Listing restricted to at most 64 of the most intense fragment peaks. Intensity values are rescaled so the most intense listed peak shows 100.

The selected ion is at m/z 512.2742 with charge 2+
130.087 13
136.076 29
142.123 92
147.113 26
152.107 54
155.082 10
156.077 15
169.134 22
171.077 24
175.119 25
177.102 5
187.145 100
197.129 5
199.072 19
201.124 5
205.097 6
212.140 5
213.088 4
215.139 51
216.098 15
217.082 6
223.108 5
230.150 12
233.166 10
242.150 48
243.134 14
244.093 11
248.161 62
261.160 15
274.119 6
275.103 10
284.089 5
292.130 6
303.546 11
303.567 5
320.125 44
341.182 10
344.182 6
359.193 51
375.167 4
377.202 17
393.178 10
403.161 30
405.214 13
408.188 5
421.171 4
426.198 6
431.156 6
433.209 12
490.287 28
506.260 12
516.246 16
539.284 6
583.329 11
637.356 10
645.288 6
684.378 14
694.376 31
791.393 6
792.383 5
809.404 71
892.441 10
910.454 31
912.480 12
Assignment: LTN[Deamidated]GFLETK 99%
Modified residues: deamidation on N3 | Chemical formula: C46H74N10O16 | Error: +5.3 ppm | Intensity explained: 55% | Cleavages seen: 8 of 8 | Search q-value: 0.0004 | Precursor neutral mass: 1022.534 Da
Fragment matches: 147.11: y1, 248.16: y2, 377.20: y3, 490.29: y4, 637.36: y5, 694.38: y6, 809.40: y7, 910.45: y8, 215.14: b2, 130.09: y1-NH3, 230.15: y2-H2O, 359.19: y3-H2O, 791.39: y7-H2O, 792.38: y7-NH3, 892.44: y8-H2O, 197.13: b2-H2O, 516.25: b5-H2O, 187.15: a2, 177.10: internal-GF-CO, 199.07: internal-TN[Deamidated]-H2O, 205.10: internal-GF, 217.08: internal-TN[Deamidated], 233.17: internal-FL-CO, 243.13: internal-LE, 261.16: internal-FL, 320.13: internal-N[Deamidated]GF, 344.18: internal-LET, 421.17: internal-TN[Deamidated]GF, 433.21: internal-N[Deamidated]GFL

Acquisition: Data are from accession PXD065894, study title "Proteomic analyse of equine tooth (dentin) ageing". Sample source (organism): Equus caballus. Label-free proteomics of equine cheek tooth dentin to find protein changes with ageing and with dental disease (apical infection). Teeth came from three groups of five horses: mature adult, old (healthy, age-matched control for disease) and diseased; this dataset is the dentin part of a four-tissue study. Conditions of this sample: material: dentin. Enzymatic digestion was performed using trypsin. Acquired on Q Exactive HF.